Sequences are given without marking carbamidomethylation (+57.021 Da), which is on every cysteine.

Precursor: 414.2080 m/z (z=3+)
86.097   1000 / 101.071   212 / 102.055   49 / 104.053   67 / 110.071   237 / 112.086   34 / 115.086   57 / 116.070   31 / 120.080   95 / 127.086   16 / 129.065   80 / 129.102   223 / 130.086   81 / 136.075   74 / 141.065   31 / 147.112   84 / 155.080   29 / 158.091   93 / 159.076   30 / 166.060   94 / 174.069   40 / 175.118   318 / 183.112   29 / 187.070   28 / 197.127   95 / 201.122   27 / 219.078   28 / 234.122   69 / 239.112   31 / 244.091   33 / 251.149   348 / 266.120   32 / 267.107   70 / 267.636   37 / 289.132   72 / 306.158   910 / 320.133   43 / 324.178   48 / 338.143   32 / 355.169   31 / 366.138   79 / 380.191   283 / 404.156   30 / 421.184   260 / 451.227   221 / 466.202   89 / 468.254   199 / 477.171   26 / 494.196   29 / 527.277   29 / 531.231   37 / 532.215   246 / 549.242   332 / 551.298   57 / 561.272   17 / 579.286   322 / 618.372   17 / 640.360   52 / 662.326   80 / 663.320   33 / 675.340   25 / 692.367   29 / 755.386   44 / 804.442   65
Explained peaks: 86.097 (Imm-L/I), 306.158 (y2), 251.149 (b2), 549.242 (y4), 579.286 (b5), 175.118 (y1), 380.191 (b3), 421.184 (y3), 532.215 (y4-NH3), 110.071 (Imm-H), 451.227 (b4), 101.071 (Imm-Q), 158.091 (y1-NH3), 466.202 (int(HEAQ)), 662.326 (y5), 289.132 (y2-NH3), 267.107 (int(HE)), 104.053 (Imm-M), 102.055 (Imm-E), 320.133 (int(HEA-H2O)), 531.231 (y4-H2O), 112.086 (Imm-R-NH3), 244.091 (int(QD)), 338.143 (int(HEA)), 266.120 (y4-H2O^2+), 239.112 (int(HE-CO)), 404.156 (y3-NH3), 692.367 (b6), 675.340 (b6-NH3), 561.272 (b5-H2O)
Candidates, best first:
  IHEAQIQDMR (99%)
Modified residues: none
Precursor mass error: -0.7 ppm
Matched intensity: 74%
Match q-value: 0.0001
Residues whose order the peaks leave open: I1-H2

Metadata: The digestion used trypsin.